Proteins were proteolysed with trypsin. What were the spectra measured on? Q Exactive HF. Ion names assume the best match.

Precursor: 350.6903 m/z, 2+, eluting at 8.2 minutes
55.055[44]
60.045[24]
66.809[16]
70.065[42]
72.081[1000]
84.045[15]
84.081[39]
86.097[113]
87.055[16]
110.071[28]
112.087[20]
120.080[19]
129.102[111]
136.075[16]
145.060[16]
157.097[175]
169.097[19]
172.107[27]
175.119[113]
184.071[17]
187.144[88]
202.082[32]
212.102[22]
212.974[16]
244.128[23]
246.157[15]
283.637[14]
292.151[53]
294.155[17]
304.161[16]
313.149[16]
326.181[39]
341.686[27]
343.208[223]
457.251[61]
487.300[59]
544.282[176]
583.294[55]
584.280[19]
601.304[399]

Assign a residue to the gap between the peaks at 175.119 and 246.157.
The distance between the peaks is 71.038, which fits the residue mass of alanine (A), 71.037.

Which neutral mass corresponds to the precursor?
699.366 Da, which is the difference m/z − 1.00728 multiplied by 2.

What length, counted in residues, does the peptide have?
It contains 7 residues.

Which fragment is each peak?
y1 (175.12), y2 (246.16), y3 (343.21), y4 (457.25), y5 (544.28), y6 (601.30), b2 (157.10), b3 (244.13), y3-NH3 (326.18), y6-H2O (583.29), y6-NH3 (584.28), y6-H2O^2 (292.15), a2 (129.10), p-H2O^2 (341.69), internal GS (145.06), internal PA (169.10), internal SN-H2O (184.07), internal SN (202.08), internal NP (212.10), immonium S (60.05), immonium P (70.07), immonium V (72.08), immonium N (87.06), immonium R-NH3 (112.09)

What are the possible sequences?
VGSNPAR
Probability correct: 99%

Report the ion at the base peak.
m/z 72.081 is due to immonium V, that is, the immonium ion of valine.

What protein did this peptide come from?
Elongation factor G, mitochondrial (GFM1, A0AAA9TGR1), residues 188 to 194.

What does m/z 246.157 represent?
Peak m/z 246.157 -> y2: the last 2 residues (AR), charge 1+.

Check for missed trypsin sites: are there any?
Missed cleavages: none.